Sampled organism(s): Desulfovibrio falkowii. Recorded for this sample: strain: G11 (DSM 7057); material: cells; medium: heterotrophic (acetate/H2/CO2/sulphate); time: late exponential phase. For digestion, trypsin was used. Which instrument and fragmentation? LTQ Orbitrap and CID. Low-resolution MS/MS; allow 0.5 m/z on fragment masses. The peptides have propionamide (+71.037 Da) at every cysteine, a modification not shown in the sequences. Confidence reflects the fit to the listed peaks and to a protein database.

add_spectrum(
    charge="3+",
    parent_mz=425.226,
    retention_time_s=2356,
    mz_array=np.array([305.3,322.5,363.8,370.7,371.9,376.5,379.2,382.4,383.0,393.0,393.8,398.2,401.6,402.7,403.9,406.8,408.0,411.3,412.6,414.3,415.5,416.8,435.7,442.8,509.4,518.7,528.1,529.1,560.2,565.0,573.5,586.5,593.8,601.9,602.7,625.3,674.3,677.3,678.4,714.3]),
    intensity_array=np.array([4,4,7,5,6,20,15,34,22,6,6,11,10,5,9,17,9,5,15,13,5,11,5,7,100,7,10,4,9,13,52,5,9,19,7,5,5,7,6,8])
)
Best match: AGQFRPEAIER
Probability correct: 0.99
PTMs: none; Theoretical neutral mass: 1272.6575 Da; Backbone bonds with an ion: 6 of 10; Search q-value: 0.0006; Protein: Pitrilysin family protein (Defa_13450, A0ABQ0E868); Position in protein: 361-371; Species: Desulfovibrio falkowii
Fragment annotation: y_9³⁺ (382.4), b_7²⁺ (393.8), y_10³⁺ (401.6), b_4 (403.9), y_7²⁺ (435.7), y_8²⁺ (509.4), b_5 (560.2), y_9²⁺ (573.5), y_10²⁺ (601.9), y_6 (714.3)